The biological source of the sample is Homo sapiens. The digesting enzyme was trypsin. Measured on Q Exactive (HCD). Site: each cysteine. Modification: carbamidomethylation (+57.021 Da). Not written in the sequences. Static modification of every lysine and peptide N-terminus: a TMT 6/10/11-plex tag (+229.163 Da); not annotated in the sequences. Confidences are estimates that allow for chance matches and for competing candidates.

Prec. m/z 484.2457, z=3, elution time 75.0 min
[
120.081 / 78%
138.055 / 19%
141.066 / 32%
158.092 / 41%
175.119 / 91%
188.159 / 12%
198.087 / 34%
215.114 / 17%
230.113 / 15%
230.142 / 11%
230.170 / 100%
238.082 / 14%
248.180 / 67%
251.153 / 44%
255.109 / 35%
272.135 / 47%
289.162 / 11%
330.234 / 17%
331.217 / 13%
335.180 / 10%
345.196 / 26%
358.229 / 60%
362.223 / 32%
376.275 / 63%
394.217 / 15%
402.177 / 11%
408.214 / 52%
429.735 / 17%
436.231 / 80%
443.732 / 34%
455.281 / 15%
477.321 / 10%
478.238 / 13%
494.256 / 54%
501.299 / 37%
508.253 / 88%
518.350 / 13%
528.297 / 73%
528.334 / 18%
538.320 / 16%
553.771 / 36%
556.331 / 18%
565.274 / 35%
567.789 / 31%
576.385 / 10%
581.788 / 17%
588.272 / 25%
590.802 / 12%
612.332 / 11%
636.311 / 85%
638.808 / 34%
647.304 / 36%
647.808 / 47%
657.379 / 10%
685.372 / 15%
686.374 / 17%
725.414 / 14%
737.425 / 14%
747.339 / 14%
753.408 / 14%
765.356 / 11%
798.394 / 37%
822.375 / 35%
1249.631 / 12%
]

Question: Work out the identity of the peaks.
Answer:
mz,ion
120.081,imm. F
158.092,y1-NH3
175.119,y1
230.170,whole tag
251.153,b2++
272.135,y2-NH3
289.162,y2
335.180,b4-NH3++
345.196,b1
408.214,b5++
436.231,y3
443.732,b6++
478.238,p-H2O+++
501.299,b2
508.253,b7++
553.771,y9++
565.274,y4
581.788,b8++
612.332,b3-NH3
636.311,y5
638.808,b9++
686.374,b4
747.339,y6-H2O
765.356,y6
798.394,b5-NH3
822.375,y7

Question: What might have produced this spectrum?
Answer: DRQGEAEFNR
How sure: 99%
Competing matches: -

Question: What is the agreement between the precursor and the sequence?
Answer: With a calculated m/z of 484.2461, the error comes to -0.7 ppm.

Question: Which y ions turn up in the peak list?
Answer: y1, y2, y3, y4, y5, y6, y7 and y9.

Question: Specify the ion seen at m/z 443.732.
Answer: m/z 443.732 corresponds to b6++, i.e. the first 6 residues (DRQGEA), charge 2+.